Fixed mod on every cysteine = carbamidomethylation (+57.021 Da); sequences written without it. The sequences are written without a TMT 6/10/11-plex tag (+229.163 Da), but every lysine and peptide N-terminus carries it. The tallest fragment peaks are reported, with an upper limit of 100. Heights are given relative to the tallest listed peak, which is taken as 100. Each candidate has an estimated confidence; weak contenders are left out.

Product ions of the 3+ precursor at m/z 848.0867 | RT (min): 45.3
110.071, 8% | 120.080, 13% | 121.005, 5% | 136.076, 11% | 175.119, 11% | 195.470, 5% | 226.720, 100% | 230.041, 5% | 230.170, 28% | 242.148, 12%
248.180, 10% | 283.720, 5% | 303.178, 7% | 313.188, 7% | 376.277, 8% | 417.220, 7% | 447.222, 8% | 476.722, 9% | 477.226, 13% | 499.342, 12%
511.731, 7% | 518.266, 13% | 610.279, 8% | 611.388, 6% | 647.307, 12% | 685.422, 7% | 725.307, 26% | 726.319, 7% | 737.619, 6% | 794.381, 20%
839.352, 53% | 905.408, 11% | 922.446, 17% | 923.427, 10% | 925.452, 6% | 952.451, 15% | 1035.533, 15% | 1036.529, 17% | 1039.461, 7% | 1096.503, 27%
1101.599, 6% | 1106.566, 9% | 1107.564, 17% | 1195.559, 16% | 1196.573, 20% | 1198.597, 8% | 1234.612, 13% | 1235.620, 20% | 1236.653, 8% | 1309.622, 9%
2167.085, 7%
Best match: GCYDNISGVIQALQFETNQR
Confidence in the match: 99%
Chemical formula: C106[13C]4H173N30[15N]O36S; Calculated mass: 2541.2485 Da; Cleavages seen: 18 of 19; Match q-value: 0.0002; Observed mass: 2541.238 Da; Stretches of unproven order: G1-C2
Identified fragments:
175.119	y1
303.178	y2
417.220	y3
518.266	y4
647.307	y5
794.381	y6
922.446	y7
1035.533	y8
1106.566	y9
1234.612	y10
447.222	b2
610.279	b3
725.307	b4
839.352	b5
952.451	b6
1039.461	b7
1096.503	b8
1195.559	b9
905.408	y7-NH3
242.148	IQ internal
313.188	IQA internal
120.080	Imm-F
136.076	Imm-Y
230.170	cleaved tag
726.319	b4 iso1
1036.529	y8 iso1
1196.573	b9 iso1
1235.620	y10 iso1

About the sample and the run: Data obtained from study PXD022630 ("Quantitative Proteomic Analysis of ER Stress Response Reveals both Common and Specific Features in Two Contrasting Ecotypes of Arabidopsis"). organism=Arabidopsis thaliana. Experimental condition: material: whole seedlings. Enzymatic digestion was performed using trypsin. Fragmentation: HCD; instrument: Q Exactive.